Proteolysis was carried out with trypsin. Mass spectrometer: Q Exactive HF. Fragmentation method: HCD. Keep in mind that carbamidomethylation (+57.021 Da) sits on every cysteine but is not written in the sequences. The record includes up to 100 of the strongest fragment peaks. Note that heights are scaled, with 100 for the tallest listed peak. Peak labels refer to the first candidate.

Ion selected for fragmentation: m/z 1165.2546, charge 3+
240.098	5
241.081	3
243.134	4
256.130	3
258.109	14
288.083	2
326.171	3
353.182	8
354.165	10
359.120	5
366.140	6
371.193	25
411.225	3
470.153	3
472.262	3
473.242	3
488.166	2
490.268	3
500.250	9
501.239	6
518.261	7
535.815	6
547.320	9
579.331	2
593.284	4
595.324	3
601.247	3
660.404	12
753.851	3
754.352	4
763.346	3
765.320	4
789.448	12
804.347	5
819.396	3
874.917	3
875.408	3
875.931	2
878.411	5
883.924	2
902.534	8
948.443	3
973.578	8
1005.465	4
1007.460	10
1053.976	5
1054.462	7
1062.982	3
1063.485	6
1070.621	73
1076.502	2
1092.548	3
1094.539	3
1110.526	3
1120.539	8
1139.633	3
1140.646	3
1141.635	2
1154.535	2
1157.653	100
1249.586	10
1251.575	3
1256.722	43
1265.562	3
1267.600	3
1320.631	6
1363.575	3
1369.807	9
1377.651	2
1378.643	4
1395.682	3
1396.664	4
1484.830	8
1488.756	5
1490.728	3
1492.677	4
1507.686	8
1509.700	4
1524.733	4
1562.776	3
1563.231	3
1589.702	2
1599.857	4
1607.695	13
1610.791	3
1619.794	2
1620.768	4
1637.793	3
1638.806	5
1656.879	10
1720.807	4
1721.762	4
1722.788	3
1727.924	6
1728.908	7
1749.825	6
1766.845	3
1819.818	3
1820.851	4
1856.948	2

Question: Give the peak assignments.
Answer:
547.320,y5
660.404,y6
789.448,y7
902.534,y8
973.578,y9
1070.621,y10
535.815,y10(2+)
1157.653,y11
579.331,y11(2+)
1256.722,y12
1369.807,y13
1484.830,y14
1599.857,y15
1656.879,y16
1727.924,y17
1856.948,y18
1488.756,y29(2+)
258.109,b2
371.193,b3
518.261,b4
819.396,b7
1110.526,b10
1395.682,b13
1637.793,b15
1766.845,b16
883.924,b16(2+)
1005.465,b19(2+)
1062.982,b20(2+)
1139.633,y11-H2O
240.098,b2-H2O
241.081,b2-NH3
353.182,b3-H2O
354.165,b3-NH3
500.250,b4-H2O
501.239,b4-NH3
1265.562,b12-NH3
1377.651,b13-H2O
1378.643,b13-NH3
1507.686,b14-NH3
753.851,b14-H2O(2+)
754.352,b14-NH3(2+)
1619.794,b15-H2O
1620.768,b15-NH3
1749.825,b16-NH3
874.917,b16-H2O(2+)
875.408,b16-NH3(2+)
1820.851,b17-NH3
1053.976,b20-H2O(2+)
1054.462,b20-NH3(2+)
490.268,a4
243.134,int. EL
256.130,int. SPA
288.083,int. GDD
359.120,int. AGDD
411.225,int. PALE
593.284,int. PFGPGH
1063.485,b20(2+)+i
1140.646,y11-H2O+i
1638.806,b15+i

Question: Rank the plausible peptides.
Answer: QELFPFGPGHGDLELEAGDDLVSPALELSTALR
Match confidence: 99%

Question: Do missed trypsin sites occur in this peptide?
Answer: No.

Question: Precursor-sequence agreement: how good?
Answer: Theoretical m/z 1165.2544; mass error +0.2 ppm.